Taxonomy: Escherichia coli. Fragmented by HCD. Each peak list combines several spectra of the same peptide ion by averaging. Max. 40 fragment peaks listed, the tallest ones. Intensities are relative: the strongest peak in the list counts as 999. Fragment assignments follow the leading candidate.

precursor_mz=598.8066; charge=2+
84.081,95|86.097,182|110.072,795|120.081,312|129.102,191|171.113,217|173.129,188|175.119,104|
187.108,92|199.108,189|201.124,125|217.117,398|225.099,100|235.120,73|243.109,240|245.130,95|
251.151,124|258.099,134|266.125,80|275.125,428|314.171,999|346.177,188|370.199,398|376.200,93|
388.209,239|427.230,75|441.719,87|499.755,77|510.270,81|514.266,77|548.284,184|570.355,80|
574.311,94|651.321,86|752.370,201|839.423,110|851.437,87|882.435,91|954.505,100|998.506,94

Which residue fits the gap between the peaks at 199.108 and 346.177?
Subtraction gives 147.069, which matches the residue mass of phenylalanine (F) (147.068).

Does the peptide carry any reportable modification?
No modifications to list.

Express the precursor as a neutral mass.
1195.599 Da, i.e. (m/z − 1.00728) × 2.

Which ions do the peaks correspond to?
243.109 -> y2 +HS, 427.230 -> y4 +AL, 514.266 -> y5 +S, 651.321 -> y6 +H, 752.370 -> y7 +T, 851.437 -> y8 +V, 998.506 -> y9 +F, 499.755 -> y9 2+, 548.284 -> y10 2+ +P, 199.108 -> b2 +TP, 346.177 -> b3 +F, 954.505 -> b9, 225.099 -> y2-H2O, 171.113 -> a2, 173.129 -> internal VT-CO, 201.124 -> internal VT, 245.130 -> internal PF, 251.151 -> internal LH, 86.097 -> immonium L/I, 110.072 -> immonium H, 120.081 -> immonium F

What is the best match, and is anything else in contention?
TPFVTHSALHS (99%)

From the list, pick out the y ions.
y2, y4, y5, y6, y7, y8, y9 and y10.